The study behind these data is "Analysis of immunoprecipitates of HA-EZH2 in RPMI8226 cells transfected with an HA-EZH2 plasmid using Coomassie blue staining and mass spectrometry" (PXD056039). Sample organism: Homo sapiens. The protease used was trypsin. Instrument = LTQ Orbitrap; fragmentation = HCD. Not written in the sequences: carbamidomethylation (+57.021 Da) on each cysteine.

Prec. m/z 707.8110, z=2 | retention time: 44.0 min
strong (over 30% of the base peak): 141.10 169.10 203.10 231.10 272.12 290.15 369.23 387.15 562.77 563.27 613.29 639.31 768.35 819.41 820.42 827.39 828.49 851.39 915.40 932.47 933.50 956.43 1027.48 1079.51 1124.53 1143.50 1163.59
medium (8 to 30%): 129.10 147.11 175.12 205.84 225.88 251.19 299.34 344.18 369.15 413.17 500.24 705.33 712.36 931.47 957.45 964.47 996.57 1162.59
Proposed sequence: DGVDLM(ox)ESYVDR (prob. 0.99)
Modified residues: oxidation on M6
Monoisotopic mass: 1413.6082 Da
Error: -0.5 ppm
Matched intensity: 34%
Cleavages seen: 7 of 11
Protein: GATOR2 complex protein MIOS (MIOS, Q9NXC5)
Location: 657-668
Species: Homo sapiens
Peak assignments:
175.12: y1+
272.12: b3+
290.15: y2+
369.15: b4-H2O+
387.15: b4+
500.24: b5+
639.31: y5+
768.35: y6+
851.39: y7-CH4SO+
915.40: y7+
964.47: y8-CH4SO+
1079.51: y9-CH4SO+
1143.50: y9+